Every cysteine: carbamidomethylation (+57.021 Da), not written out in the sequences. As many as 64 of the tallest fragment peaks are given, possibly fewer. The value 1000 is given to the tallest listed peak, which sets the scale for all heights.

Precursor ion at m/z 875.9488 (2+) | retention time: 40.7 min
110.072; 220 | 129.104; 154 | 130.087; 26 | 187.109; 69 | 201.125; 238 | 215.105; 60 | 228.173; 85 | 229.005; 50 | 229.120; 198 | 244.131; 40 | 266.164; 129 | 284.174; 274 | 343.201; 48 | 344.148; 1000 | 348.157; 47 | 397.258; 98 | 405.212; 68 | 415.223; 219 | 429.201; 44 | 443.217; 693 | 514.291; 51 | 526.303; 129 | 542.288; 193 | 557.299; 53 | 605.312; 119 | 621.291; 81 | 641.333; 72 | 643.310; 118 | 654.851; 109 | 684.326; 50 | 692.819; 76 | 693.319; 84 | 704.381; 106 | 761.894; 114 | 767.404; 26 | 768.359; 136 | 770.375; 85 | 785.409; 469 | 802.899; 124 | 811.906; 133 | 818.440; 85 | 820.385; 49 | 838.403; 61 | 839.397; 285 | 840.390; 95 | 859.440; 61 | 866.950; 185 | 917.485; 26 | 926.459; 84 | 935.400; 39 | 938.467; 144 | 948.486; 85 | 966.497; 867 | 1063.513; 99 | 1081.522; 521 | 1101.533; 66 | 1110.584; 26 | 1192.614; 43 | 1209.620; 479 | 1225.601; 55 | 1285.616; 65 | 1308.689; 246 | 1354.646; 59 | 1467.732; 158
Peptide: DIDVVKDPVEDELHK (confidence 0.99)
Formula: C76H123N19O28
Calculated mass: 1749.8785 Da
Precursor error: +2.6 ppm
Cleavages seen: 13 of 14
Protein: Tektin-2 (TEKT2, Q9UIF3)
Location: 125-139
Protein's organism: Homo sapiens
Observed mass: 1749.883 Da
Stretches of unproven order: P8-V9
Ions assigned: y2 284.174, y3 397.258, y4 526.303, y5 641.333, y6 770.375, y8 966.497, y9 1081.522, y10 1209.620, y10 2+ 605.312, y11 1308.689, y11 2+ 654.851, y12 2+ 704.381, y13 2+ 761.894, y14 2+ 818.440, b2 229.120, b3 344.148, b4 443.217, b5 542.288, b7 785.409, b10 1110.584, b11 1225.601, b12 1354.646, b13 1467.732, b14 2+ 802.899, y1-H2O 129.104, y1-NH3 130.087, y2-H2O 266.164, y8-H2O 948.486, y9-H2O 1063.513, b7-H2O 767.404, a2 201.125, a4 415.223, a5 514.291, precursor-H2O 2+ 866.950, internal-DV-CO 187.109, internal-DV 215.105, internal-VK 228.173, internal-KD 244.131, internal-VKD 343.201, imm H 110.072

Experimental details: The material is from Homo sapiens. The protein sample was treated with trypsin for digestion. Method used for fragmentation: HCD.